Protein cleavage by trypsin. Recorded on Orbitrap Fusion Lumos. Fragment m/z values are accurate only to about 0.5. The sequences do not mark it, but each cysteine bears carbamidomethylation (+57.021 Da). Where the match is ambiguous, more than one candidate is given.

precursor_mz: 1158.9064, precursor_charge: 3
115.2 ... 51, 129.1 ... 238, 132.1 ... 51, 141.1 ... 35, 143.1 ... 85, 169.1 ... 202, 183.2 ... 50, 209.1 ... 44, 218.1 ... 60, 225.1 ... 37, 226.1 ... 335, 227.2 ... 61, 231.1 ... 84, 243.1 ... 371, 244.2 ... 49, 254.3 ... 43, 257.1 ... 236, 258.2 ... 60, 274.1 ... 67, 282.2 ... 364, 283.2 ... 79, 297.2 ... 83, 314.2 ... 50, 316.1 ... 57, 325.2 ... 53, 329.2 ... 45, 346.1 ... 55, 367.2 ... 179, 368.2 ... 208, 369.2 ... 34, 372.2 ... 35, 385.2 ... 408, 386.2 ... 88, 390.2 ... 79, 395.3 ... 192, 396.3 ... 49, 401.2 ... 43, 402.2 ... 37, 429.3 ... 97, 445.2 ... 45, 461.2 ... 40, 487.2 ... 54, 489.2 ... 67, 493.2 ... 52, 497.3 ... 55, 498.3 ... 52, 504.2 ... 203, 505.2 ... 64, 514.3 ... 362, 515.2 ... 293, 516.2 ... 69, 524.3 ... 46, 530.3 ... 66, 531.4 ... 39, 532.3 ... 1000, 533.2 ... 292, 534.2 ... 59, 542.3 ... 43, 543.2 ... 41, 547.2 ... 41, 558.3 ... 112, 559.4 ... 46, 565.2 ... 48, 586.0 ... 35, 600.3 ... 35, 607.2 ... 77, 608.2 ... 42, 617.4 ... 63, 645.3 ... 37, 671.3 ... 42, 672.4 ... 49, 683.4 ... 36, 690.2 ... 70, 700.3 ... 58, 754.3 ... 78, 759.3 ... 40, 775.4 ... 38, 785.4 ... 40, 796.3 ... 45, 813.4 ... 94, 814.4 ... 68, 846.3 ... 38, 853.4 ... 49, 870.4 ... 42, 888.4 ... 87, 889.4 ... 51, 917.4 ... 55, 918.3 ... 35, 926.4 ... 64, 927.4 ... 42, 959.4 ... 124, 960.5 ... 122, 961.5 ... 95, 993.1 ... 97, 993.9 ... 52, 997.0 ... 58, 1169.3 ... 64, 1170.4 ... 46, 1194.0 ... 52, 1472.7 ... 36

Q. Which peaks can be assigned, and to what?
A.
218.1 y2 +AK
346.1 y3 +Q
493.2 y4 +M[Oxidation]
607.2 y5 +N
754.3 y6 +M[Oxidation]
853.4 y7 +V
993.1 y17^2
143.1 b2 +AA
257.1 b3 +N
385.2 b4 +K
532.3 b5 +F
700.3 b7 +PA
813.4 b8 +I
926.4 b9 +I
367.2 b4-18
368.2 b4-17
514.3 b5-18
683.4 b7-17
504.2 a5
129.1 y1-18 or b3^2
369.2 b4-17 13C
386.2 b4 13C
533.2 b5 13C
927.4 b9 13C

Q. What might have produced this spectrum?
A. AANKFPAIIYGGSEAPIAIELDHDQVM[Oxidation]NM[Oxidation]QAK (prob. 99%)

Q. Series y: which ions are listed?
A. y2, y3, y4, y5, y6, y7 and y17.

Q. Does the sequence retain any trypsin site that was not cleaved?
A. 1 altogether: after K4.

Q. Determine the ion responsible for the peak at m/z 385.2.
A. m/z 385.2 represents b4, namely the first 4 residues (AANK), charge 1+.

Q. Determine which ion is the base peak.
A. m/z 532.3 is assigned as b5, that is, the first 5 residues (AANKF), charge 1+.